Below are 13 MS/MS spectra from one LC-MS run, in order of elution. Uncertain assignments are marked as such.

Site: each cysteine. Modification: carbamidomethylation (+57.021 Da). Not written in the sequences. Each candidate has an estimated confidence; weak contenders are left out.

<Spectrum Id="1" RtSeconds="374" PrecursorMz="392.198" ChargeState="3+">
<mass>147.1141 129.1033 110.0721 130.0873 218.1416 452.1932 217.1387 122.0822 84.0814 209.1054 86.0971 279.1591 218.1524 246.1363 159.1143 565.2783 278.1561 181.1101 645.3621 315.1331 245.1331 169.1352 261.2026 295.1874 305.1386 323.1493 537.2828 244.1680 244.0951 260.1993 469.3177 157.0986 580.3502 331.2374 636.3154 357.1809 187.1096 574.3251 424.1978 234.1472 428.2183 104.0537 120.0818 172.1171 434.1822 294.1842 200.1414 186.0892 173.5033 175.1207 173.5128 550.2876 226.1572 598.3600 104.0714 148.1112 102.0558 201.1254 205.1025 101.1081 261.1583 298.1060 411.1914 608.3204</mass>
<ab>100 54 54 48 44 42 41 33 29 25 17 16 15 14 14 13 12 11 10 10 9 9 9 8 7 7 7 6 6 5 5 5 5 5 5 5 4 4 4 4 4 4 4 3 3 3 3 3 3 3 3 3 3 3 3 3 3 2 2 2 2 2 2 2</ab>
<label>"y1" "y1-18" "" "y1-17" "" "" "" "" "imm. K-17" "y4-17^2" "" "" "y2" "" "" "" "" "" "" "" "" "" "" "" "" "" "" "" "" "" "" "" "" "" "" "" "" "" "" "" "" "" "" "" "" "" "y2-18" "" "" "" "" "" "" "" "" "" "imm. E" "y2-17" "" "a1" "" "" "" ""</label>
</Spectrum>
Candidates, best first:
  KNEASPNTDAK (60%)

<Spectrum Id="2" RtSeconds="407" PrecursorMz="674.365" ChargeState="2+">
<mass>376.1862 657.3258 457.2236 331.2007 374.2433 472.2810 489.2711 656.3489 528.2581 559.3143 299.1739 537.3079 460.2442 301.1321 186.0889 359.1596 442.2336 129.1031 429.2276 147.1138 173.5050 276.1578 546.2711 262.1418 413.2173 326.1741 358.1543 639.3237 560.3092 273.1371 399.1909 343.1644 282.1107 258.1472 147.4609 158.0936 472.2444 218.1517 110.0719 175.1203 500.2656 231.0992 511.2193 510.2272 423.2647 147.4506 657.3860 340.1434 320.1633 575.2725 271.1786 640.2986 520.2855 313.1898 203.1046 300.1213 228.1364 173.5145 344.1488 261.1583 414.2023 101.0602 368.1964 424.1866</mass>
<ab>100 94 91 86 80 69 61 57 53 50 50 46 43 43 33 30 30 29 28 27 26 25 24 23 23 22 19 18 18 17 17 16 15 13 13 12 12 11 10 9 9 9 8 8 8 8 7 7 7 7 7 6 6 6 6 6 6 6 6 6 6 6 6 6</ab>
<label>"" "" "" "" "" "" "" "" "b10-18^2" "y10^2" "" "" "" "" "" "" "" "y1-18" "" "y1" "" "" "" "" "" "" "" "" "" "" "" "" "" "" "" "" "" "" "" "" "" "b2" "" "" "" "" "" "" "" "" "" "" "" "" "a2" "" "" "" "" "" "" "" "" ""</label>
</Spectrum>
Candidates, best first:
  TEAANKVEETKK (60%)

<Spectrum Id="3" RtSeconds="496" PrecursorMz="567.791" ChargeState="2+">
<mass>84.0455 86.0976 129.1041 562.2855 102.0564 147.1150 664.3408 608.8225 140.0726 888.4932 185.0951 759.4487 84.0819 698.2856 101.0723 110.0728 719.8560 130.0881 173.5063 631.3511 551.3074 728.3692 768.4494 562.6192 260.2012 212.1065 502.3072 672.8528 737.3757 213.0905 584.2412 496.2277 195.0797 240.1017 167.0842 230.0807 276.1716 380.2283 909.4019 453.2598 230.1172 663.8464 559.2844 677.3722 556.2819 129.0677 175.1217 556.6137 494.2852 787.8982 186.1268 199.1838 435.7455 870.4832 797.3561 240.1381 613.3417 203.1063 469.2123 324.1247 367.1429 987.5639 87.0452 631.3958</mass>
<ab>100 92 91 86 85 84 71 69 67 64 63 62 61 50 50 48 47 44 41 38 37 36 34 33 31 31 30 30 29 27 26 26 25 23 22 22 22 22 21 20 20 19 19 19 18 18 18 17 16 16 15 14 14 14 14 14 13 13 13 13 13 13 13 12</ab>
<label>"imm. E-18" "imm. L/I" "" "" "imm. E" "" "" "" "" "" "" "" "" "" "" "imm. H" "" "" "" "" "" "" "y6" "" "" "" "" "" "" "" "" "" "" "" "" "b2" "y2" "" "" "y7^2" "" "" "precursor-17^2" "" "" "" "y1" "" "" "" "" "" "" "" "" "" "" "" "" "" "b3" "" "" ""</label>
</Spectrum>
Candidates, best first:
  DNHHLLETR (90%)
Mods: none; Elemental formula: C47H75N17O16; Explained intensity: 21%; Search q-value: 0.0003; Protein: Sulfite reductase [NADPH] flavoprotein component (MET10, P39692)

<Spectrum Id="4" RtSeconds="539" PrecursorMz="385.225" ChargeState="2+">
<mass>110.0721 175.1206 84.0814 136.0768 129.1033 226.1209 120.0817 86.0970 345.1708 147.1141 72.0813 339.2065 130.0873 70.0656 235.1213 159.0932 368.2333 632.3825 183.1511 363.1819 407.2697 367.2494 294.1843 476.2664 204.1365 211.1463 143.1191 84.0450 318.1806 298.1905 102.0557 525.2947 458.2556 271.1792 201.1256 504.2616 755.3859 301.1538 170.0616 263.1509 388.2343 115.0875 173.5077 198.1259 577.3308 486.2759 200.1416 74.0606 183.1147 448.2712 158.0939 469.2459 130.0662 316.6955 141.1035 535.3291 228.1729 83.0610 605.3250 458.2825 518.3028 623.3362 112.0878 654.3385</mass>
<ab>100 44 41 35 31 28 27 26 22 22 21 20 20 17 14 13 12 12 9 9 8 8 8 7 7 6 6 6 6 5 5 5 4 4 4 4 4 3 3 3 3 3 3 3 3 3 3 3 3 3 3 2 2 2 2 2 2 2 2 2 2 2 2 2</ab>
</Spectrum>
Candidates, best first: no confident match

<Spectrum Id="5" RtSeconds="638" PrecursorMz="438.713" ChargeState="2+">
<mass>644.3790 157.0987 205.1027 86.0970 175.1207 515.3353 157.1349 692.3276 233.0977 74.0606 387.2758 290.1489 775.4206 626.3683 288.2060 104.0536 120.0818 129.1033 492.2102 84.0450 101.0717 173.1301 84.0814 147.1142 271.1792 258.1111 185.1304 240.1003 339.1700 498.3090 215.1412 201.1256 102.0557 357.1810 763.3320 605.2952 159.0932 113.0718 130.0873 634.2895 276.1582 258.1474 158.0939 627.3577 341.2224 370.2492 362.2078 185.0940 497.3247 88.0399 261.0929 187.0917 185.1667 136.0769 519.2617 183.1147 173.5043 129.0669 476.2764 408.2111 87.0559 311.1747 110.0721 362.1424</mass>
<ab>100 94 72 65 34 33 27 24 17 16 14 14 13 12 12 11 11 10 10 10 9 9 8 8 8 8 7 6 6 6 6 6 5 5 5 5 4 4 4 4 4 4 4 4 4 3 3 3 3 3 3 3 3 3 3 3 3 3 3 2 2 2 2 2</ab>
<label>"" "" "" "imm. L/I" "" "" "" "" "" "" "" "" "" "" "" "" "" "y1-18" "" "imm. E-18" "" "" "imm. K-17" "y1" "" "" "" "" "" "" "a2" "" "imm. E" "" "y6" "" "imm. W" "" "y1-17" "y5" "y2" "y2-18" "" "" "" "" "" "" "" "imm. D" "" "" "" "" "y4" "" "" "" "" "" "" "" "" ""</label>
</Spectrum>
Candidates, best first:
  IEDGWEK (90%)
Mods: none; Elemental formula: C39H57N9O14; Explained intensity: 18%; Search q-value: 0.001; Protein: (R,R)-butanediol dehydrogenase (BDH1, P39714)

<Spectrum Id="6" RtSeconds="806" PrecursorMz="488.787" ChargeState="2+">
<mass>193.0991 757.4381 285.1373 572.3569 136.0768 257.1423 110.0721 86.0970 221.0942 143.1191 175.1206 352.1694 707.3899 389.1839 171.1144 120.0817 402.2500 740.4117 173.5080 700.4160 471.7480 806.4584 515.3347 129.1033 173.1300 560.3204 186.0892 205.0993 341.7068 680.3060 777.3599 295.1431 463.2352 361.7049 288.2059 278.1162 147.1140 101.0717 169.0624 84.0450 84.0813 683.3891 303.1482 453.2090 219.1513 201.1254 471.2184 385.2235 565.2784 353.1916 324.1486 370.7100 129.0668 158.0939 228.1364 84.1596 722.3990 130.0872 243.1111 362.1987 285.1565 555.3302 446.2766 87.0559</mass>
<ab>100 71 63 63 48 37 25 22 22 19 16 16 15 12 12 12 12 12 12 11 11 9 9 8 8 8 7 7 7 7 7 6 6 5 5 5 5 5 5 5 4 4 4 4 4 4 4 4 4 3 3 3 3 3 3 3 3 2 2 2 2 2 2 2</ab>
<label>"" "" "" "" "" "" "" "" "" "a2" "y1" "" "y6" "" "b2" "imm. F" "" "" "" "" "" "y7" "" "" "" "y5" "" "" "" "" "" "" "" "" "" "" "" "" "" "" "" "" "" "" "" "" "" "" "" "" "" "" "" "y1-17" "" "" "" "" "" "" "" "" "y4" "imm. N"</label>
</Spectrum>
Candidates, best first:
  AVVFNTVAR (90%)
Mods: none; Elemental formula: C44H73N13O12; Explained intensity: 12%; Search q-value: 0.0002; Protein: Alanine/arginine aminopeptidase (AAP1, P37898)

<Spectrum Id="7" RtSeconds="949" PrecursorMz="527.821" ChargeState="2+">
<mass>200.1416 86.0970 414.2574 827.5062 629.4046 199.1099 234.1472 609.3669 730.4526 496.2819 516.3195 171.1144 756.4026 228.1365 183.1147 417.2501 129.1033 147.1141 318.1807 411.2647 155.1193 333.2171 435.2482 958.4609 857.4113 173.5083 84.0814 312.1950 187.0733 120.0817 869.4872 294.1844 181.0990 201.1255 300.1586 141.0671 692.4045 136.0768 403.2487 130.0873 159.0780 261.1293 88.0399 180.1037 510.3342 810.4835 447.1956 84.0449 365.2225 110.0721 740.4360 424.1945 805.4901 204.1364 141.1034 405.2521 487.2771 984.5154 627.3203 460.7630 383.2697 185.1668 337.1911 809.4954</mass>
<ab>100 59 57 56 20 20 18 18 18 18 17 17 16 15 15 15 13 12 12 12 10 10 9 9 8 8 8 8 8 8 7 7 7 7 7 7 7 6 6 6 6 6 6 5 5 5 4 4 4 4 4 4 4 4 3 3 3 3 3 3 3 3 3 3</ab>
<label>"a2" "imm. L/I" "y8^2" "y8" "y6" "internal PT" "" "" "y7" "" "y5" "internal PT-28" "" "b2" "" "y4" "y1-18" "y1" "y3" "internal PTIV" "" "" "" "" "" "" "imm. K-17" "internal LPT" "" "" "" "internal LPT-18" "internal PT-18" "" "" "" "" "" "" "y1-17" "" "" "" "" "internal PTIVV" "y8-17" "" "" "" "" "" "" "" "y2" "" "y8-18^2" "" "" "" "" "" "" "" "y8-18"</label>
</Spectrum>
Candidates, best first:
  NLPTIVVNGK (99%)
Mods: none; Elemental formula: C47H83N13O14; Explained intensity: 65%; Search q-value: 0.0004; Protein: Glutaredoxin-8 (GRX8, Q05926)

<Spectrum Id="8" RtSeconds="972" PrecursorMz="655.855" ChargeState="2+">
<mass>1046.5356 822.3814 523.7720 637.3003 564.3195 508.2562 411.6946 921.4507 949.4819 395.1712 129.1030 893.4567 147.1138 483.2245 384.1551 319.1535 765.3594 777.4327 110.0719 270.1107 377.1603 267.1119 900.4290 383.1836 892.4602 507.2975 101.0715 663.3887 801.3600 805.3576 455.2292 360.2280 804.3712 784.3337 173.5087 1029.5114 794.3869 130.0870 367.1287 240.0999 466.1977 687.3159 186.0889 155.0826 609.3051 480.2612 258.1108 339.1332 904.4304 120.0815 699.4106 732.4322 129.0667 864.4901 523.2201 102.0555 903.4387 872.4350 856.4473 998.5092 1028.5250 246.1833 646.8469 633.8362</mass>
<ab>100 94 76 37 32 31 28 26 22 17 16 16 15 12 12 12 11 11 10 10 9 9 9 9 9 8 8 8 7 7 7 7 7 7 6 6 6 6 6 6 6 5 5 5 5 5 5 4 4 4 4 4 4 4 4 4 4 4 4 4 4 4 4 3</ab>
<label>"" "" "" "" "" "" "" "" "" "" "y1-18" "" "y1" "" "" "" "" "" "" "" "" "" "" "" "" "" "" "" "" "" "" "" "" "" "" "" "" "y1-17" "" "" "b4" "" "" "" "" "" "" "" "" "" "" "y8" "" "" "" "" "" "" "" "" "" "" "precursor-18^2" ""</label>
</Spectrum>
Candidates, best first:
  SNTYITTAGAALK (25%)

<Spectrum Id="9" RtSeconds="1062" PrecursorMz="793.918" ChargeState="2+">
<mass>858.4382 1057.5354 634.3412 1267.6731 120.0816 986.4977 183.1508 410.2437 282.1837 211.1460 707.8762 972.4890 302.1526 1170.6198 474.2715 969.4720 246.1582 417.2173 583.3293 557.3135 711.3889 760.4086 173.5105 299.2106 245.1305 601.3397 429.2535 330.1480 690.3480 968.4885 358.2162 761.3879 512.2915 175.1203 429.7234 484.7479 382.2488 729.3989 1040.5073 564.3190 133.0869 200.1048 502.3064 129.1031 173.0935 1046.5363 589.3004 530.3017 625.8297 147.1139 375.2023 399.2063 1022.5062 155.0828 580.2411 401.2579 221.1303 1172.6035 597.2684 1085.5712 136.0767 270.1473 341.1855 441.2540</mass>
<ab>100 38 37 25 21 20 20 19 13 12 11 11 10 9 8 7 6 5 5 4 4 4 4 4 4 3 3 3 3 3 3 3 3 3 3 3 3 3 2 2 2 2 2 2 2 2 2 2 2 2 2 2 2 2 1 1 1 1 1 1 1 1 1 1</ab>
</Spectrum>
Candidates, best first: unidentified

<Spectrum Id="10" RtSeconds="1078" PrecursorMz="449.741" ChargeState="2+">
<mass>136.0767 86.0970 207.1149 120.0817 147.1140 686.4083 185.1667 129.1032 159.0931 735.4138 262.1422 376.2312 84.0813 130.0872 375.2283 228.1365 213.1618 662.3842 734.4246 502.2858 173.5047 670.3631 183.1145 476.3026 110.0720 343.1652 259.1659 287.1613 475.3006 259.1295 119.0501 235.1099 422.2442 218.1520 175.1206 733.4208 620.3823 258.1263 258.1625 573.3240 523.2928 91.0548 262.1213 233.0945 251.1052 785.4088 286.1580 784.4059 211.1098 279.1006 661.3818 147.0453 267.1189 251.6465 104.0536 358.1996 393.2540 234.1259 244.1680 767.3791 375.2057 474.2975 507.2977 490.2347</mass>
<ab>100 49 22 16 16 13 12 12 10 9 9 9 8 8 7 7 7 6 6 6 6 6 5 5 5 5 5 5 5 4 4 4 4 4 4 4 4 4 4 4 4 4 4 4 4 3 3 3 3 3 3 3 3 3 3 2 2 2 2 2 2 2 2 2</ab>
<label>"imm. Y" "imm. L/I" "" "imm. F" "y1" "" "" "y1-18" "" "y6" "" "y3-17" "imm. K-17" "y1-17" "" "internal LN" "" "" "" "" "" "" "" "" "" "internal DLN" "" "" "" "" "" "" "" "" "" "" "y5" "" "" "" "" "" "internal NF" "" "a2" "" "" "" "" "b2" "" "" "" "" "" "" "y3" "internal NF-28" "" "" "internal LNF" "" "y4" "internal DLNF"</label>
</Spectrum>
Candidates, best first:
  YDLNFVK (99%)
Mods: none; Elemental formula: C43H63N9O12; Explained intensity: 54%; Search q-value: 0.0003; Protein: Succinate--CoA ligase [ADP-forming] subunit beta, mitochondrial (LSC2, P53312)

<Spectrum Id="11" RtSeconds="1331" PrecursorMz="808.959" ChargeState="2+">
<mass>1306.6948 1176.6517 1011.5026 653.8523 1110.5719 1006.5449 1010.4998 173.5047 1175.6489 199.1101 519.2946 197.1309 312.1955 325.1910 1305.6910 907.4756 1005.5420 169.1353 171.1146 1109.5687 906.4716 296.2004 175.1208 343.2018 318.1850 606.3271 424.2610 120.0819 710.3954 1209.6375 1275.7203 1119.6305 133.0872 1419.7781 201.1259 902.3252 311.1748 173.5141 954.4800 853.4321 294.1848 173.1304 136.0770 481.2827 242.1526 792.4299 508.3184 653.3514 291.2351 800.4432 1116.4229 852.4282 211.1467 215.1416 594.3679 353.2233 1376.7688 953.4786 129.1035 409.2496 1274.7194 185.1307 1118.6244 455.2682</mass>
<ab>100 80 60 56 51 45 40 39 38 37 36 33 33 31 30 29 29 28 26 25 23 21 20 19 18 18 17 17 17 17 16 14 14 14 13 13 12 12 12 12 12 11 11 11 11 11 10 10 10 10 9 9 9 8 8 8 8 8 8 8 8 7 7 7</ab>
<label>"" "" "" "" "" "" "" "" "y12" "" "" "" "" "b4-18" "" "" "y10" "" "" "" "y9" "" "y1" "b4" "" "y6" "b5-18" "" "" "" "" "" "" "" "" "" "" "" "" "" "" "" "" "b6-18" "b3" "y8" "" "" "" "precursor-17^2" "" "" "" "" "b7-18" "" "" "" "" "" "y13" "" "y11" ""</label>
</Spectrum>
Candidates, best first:
  GALTVGIVNSVGSSISR (98%)
Mods: none; Elemental formula: C68H121N21O24; Explained intensity: 19%; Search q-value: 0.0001; Protein: Glutamine--fructose-6-phosphate aminotransferase [isomerizing] (GFA1, P14742)

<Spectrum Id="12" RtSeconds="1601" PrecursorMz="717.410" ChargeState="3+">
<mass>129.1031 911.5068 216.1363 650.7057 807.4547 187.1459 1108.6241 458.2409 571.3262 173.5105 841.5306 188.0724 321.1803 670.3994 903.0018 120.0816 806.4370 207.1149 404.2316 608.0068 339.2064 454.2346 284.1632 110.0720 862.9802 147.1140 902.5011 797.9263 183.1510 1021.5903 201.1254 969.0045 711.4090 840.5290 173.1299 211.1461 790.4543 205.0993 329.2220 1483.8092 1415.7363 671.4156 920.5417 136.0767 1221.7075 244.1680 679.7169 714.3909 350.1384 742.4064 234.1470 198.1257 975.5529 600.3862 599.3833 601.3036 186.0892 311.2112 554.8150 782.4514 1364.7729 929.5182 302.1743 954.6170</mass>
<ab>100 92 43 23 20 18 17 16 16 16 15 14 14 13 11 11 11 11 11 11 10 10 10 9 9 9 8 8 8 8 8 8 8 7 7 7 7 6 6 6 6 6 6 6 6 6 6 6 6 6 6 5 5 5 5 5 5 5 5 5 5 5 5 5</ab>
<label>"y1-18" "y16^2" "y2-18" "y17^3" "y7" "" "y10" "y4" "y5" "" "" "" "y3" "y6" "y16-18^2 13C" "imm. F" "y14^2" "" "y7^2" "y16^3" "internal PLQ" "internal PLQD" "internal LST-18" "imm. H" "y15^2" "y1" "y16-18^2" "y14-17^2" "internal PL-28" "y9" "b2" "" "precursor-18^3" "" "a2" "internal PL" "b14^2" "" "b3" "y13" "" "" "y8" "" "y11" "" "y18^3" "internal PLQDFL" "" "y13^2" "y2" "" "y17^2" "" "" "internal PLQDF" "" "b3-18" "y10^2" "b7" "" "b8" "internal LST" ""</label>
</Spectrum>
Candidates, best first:
  LSKPLQDFLSTLHVIHSSK (99%)
Mods: none; Elemental formula: C98H160N26O28; Explained intensity: 80%; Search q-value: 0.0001; Protein: Alpha-ketoglutarate-dependent sulfonate dioxygenase (JLP1, Q12358)

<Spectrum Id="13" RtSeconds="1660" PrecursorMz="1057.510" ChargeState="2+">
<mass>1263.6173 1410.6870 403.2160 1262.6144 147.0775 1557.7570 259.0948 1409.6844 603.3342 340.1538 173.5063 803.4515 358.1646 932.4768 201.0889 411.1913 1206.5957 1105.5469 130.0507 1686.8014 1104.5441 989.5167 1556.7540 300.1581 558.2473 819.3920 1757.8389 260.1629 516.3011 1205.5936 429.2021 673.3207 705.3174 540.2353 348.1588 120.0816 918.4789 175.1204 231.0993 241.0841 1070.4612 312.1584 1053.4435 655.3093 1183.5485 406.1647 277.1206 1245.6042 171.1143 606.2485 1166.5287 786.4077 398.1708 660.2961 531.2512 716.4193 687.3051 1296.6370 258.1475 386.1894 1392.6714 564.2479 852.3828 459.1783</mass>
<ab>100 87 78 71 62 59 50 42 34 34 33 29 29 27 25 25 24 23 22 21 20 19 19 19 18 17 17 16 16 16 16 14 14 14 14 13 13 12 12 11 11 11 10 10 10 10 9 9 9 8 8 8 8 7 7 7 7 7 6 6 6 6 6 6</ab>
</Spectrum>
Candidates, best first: none found

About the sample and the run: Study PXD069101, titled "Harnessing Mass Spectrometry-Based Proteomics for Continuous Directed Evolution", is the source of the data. The sample material stems from Saccharomyces cerevisiae. Yeast OrthoRep populations carrying the Arabidopsis methionine synthases AtMS1 or AtMS2 were continuously evolved under rising selenomethionine in methionine-free medium. Label-free untargeted proteomics compared evolved with unevolved (starter) populations of each enzyme to assess target enzyme abundance and host methionine metabolic adaptation. The sample: method: nano C18 LC, Orbitrap Fusion DDA, label-free. enzyme=trypsin. Fragmentation | HCD.